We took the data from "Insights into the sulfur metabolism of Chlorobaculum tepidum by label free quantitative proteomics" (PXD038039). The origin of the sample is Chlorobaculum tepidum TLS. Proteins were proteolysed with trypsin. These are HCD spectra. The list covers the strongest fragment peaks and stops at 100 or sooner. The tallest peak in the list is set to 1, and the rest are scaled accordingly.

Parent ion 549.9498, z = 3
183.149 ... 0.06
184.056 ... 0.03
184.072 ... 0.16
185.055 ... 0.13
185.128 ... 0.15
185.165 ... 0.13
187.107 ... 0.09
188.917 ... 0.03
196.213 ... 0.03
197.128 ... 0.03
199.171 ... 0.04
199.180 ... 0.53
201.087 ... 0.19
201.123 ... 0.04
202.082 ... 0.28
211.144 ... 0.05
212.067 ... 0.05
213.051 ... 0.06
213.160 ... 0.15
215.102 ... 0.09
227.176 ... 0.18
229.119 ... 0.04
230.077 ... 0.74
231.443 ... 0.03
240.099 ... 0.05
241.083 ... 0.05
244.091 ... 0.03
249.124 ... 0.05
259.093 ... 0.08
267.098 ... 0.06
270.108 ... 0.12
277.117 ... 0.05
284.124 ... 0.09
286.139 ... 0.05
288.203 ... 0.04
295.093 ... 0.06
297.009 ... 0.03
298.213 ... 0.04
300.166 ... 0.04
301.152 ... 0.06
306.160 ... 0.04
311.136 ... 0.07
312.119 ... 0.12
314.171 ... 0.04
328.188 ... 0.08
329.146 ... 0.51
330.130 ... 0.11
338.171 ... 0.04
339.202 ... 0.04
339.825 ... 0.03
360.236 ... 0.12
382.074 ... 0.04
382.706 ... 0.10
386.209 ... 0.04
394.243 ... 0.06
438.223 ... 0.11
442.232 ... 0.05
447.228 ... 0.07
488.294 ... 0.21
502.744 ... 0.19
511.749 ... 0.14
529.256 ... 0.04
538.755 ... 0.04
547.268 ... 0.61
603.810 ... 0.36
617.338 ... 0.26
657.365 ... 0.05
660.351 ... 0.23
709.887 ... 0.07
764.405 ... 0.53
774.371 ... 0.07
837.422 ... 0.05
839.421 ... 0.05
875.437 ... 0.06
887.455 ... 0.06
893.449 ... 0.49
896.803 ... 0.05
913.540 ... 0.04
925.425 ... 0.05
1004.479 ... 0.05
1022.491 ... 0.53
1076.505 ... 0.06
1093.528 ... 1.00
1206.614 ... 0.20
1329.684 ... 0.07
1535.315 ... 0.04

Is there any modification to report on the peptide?
No reportable modification.

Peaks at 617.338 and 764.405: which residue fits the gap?
Peak-to-peak difference 147.067; matches phenylalanine (F), residue mass 147.068.

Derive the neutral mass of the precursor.
Computed: 1646.828 Da. Method: (m/z − 1.00728) × 3.

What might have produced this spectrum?
NDVLIAEEFEQGKR (confidence 99%)

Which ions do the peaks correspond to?
ion	m/z
internal IA	185.13
internal VL-CO	185.17
internal DV-CO	187.11
internal LI-CO	199.18
internal AE	201.09
a2	202.08
b2-H2O	212.07
b2-NH3	213.05
internal VL	213.16
internal DV	215.10
internal LI	227.18
b2	230.08
internal EE-H2O	241.08
internal EF-CO	249.12
internal EE	259.09
internal EF	277.12
internal LIA	298.21
y5-H2O++	300.17
a3	301.15
b3-H2O	311.14
b3-NH3	312.12
internal IAE	314.17
internal DVL	328.19
b3	329.15
internal AEE	330.13
y3	360.24
y6++	382.71
y7-H2O++	438.22
b4	442.23
y7++	447.23
y4	488.29
y8-H2O++	502.74
y8++	511.75
y9-NH3++	538.76
y9++	547.27
y10++	603.81
y5	617.34
y11++	660.35
y12++	709.89
y6	764.41
y7-H2O	875.44
y7	893.45
y8-H2O	1004.48
y8	1022.49
y9-NH3	1076.51
y9	1093.53
y10	1206.61

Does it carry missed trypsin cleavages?
1 found, after K13.

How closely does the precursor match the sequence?
Since the calculated m/z is 549.9494, the error works out to +0.7 ppm.